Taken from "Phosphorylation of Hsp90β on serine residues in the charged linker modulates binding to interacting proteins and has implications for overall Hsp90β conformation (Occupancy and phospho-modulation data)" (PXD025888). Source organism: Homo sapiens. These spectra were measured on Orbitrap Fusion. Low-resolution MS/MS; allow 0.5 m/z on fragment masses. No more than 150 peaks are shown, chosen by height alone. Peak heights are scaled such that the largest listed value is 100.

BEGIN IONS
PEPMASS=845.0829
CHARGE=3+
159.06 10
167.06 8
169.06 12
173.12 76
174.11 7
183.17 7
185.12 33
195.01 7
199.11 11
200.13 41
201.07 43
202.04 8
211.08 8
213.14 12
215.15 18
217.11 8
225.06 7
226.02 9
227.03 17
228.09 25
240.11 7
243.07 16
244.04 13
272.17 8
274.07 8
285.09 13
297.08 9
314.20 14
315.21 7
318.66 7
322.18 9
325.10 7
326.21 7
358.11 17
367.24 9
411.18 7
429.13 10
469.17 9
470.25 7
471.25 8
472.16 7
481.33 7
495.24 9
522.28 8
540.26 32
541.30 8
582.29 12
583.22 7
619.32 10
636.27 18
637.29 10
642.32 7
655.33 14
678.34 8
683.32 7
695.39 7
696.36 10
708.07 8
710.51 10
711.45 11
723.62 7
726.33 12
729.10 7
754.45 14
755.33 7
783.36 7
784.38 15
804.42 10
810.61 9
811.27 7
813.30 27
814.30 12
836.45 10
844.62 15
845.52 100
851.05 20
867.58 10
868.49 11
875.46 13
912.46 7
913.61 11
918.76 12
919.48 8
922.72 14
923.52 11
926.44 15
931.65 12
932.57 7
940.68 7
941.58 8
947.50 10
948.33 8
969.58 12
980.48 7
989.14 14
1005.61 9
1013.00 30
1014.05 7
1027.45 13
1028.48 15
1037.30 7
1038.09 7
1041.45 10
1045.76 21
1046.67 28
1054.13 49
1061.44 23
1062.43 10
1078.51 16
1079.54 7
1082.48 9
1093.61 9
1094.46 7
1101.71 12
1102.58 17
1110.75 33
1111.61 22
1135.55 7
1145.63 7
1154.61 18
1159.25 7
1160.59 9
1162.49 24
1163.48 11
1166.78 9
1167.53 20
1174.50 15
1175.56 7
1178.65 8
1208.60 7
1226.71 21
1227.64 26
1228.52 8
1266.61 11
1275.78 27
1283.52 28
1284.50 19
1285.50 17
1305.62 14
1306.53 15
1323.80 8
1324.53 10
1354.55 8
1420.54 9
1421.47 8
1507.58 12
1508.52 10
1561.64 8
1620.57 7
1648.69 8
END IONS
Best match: SLLENDQLLSHGGQDLSADAFHR[Label:13C(6)15N(4)]
Probability: 0.99
Mods: a heavy SILAC label on R23; Chemical formula: C101[13C]6H167N29[15N]4O38; Error: +1.4 ppm; Source protein: Tuftelin-interacting protein 11 (TFIP11, Q9UBB9); Residues: 457-479; Order not shown by the fragments: S1-L2, E4-Q7, G12-Q14
Fragment assignments:
m/z 173.12: a_2
m/z 201.07: b_2
m/z 185.12: y_1
m/z 1110.75: y_20^2+
m/z 540.26: y_4
m/z 1283.52: y_12
m/z 813.30: y_7
m/z 1284.50: y_12 13C
m/z 926.44: y_8
m/z 655.33: y_5
m/z 314.20: b_3
m/z 754.45: y_14^2+
m/z 1507.58: y_14
m/z 726.33: y_6
m/z 814.30: y_7 13C
m/z 1508.52: y_14 13C
m/z 1041.45: y_9
m/z 867.58: y_16^2+
m/z 804.42: b_15^2+
m/z 469.17: y_3
m/z 1420.54: y_13
m/z 322.18: y_2
m/z 541.30: y_4 13C
m/z 167.06: y_1-H2O
m/z 1421.47: y_13 13C
m/z 522.28: y_4-H2O
m/z 783.36: b_7-NH3
m/z 642.32: y_12^2+